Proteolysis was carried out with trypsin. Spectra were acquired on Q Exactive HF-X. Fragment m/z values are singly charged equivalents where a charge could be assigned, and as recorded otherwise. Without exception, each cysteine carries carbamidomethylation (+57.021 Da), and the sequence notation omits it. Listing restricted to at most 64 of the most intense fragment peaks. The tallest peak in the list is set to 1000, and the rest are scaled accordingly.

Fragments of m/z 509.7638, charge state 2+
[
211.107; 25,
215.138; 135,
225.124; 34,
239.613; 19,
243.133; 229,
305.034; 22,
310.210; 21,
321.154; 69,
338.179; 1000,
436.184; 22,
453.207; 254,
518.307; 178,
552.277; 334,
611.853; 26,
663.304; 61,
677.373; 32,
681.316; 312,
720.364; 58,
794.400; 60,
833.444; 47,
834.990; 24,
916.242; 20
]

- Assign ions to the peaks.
  215.138 is internal-LE-CO; 225.124 is b2; 243.133 is internal-LE; 310.210 is a3; 321.154 is y2-NH3; 338.179 is y2; 436.184 is y3-NH3; 453.207 is y3; 552.277 is y4; 663.304 is y5-H2O; 681.316 is y5; 794.400 is y6

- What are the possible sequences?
  * [Gln->pyro-Glu]-QILEVDYR	99%

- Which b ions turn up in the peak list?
  b2.

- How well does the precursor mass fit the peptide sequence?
  The deviation from the calculated m/z of 509.7638 is -0.1 ppm.

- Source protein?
  NAD(P)H-quinone oxidoreductase chain 5 (ndhF, P31971, Picosynechococcus sp.), residues 608 to 615.